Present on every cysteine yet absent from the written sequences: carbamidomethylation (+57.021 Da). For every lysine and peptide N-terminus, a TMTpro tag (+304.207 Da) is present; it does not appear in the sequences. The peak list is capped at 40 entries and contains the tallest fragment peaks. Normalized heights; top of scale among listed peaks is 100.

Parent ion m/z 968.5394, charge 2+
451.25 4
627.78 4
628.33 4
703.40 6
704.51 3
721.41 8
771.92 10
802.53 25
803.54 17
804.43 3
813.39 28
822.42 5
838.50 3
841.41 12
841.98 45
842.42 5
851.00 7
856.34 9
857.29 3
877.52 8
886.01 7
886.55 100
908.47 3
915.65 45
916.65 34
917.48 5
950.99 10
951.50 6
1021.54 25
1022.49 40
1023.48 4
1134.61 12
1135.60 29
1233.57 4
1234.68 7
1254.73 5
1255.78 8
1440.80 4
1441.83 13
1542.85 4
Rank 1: ADLVVLPELWTTGAF, very likely
Modified residues: only the fixed ones
Theoretical neutral mass: 1935.0678 Da
Share of listed intensity explained: 23%
Bond coverage: 5 of 14
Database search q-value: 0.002
From protein: N-formylglutamate deformylase (KY5_4140, A0A291QC61)
Species: Streptomyces formicae
Termini: one end was not made by the enzyme
Order not fixed by the main ion series: A1-V4, P7-L9, T11-F15
Marked peaks:
ion	m/z
y9	1021.54
y10	1134.61
y11	1233.57
b4	703.40
b5	802.53
b6	915.65
b9	1254.73
b10	1440.80
y14-H2O	1542.85
b4 M+1	704.51

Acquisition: This one is from Streptomyces formicae. Recorded for this sample: material: whole-cell biomass; medium: SFM agar; time: 5 days growth. Protease: trypsin. Peptides were fragmented with CID and the spectra were recorded on Orbitrap Eclipse. Low-resolution MS/MS; allow 0.5 m/z on fragment masses.